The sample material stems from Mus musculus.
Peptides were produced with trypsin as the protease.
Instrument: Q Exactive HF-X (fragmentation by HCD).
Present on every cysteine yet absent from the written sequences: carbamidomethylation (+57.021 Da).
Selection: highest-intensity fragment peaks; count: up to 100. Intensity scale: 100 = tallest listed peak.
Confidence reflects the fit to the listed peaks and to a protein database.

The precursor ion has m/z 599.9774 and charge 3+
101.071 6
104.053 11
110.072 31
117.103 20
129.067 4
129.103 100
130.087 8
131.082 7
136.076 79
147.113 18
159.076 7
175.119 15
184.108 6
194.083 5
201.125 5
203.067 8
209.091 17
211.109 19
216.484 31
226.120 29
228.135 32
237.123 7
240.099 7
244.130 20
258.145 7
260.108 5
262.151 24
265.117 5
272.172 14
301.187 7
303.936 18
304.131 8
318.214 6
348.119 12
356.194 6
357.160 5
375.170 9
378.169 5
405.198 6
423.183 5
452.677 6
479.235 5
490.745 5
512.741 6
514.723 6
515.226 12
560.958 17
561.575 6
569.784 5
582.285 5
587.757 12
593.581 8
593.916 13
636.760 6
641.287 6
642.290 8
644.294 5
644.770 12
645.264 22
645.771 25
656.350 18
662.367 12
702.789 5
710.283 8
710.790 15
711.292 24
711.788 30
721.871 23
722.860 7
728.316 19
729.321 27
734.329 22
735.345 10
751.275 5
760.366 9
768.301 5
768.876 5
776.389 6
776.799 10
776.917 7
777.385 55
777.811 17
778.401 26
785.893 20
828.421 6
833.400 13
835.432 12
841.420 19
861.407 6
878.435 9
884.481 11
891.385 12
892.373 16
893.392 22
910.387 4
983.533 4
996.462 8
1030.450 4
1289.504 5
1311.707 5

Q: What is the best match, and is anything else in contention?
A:
1) VQQMAEQVHTLKEEK [secure, 99%]

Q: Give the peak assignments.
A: [(129.103, "y1-H2O"), (777.385, "y13-NH3++"), (228.135, "b2"), (110.072, "immonium H"), (721.871, "y12++"), (785.893, "y13++"), (211.109, "b2-NH3"), (841.420, "y14-NH3++"), (656.350, "y11++"), (147.113, "y1"), (104.053, "immonium M"), (884.481, "y7"), (130.087, "y1-NH3"), (258.145, "y2-H2O"), (356.194, "b3"), (405.198, "y3"), (101.071, "immonium Q")]